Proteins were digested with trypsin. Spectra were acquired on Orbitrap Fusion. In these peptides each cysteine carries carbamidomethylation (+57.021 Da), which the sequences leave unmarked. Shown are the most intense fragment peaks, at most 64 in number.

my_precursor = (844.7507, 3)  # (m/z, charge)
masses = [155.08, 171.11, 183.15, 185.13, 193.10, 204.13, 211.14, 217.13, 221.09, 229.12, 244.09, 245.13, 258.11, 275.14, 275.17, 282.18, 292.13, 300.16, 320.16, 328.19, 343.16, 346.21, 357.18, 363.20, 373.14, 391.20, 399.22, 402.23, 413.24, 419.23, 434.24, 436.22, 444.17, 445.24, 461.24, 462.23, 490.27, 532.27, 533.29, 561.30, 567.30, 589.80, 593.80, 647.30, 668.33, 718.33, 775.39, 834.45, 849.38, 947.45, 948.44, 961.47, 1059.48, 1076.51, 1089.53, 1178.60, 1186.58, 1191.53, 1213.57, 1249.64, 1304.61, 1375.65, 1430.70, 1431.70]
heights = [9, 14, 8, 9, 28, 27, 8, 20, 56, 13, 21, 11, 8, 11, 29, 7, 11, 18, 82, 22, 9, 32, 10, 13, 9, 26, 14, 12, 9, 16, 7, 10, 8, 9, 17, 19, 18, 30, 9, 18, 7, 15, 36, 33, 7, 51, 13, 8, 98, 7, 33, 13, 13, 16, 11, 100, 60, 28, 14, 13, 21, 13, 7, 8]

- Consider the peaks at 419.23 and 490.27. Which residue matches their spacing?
  A difference of 71.04 is observed; it matches alanine (A), residue mass 71.04.

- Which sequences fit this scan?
  GYVVAAGSANGPLALDQVMADADAAGK
Confidence in the match: almost certain, 99%

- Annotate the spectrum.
  int GP: 155.08
int VA: 171.11
int PL-CO: 183.15
int LA: 185.13
a2: 193.10
y2: 204.13
int PL: 211.14
b2: 221.09
int LD: 229.12
int DQ: 244.09
int ADA: 258.11
y3: 275.17
int PLA: 282.18
int ALD: 300.16
b3: 320.16
int DQV: 343.16
y4: 346.21
int LDQ: 357.18
int ADAD: 373.14
int LALD: 413.24
b4: 419.23
y5: 461.24
b5: 490.27
y6: 532.27
b6: 561.30
y7: 647.30
y8: 718.33
y9: 849.38
b11: 947.45
y10: 948.44
y11-NH3: 1059.48
y11: 1076.51
y12: 1191.53
y13: 1304.61
y14: 1375.65

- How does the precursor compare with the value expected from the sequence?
  The m/z should be 844.7515 in theory, so the error is -0.9 ppm.